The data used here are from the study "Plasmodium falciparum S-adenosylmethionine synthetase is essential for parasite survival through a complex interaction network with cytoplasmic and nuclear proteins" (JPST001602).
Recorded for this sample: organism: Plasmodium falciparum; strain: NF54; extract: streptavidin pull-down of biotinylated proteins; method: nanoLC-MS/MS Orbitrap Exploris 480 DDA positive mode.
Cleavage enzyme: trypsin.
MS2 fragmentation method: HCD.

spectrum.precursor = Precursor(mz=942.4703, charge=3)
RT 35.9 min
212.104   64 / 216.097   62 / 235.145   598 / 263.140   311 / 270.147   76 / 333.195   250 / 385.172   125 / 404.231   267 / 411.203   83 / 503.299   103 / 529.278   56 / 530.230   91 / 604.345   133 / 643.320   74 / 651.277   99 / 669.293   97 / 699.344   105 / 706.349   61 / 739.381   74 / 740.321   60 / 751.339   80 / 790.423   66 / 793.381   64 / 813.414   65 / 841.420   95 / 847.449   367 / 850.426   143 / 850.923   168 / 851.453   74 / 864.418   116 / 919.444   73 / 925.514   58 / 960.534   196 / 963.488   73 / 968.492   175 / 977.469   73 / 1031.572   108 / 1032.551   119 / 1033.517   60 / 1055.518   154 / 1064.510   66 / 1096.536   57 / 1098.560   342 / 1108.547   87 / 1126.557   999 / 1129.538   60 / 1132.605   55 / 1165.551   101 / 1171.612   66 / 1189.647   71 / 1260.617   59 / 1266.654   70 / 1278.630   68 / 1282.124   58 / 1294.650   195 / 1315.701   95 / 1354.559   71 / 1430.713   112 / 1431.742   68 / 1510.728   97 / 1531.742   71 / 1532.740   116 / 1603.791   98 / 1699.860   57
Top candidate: YVLTGRYDSAPATDGS[-18.0106]GTALGWTVAWK
Probability: 65%
Runners-up: YVLTGRYDSAPATD[-18.0106]GSGTALGWTVAWK - 10%; YVLTGRYDSAPATDGSGT[-18.0106]ALGWTVAWK - 5%; something unlisted - 20%
Fragment assignments (first sequence): 235.145 = a2, 263.140 = b2, 270.147 = PAT internal, 333.195 = y2, 385.172 = PATD internal, 404.231 = y3, 503.299 = y4, 604.345 = y5, 790.423 = y6, 793.381 = y16-NH3(2+), 841.420 = y17-H2O(2+), 847.449 = y7, 850.426 = y17(2+), 850.923 = y17(2+) M+1, 960.534 = y8, 968.492 = b8, 1031.572 = y9, 1055.518 = b9, 1098.560 = a10, 1108.547 = b10-H2O, 1126.557 = b10, 1132.605 = y10, 1171.612 = y11-H2O, 1189.647 = y11, 1266.654 = a12, 1282.124 = y25(2+), 1294.650 = b12, 1315.701 = y13, 1430.713 = y14, 1510.728 = b14, 1531.742 = y15, 1532.740 = y15 M+1, 1699.860 = y17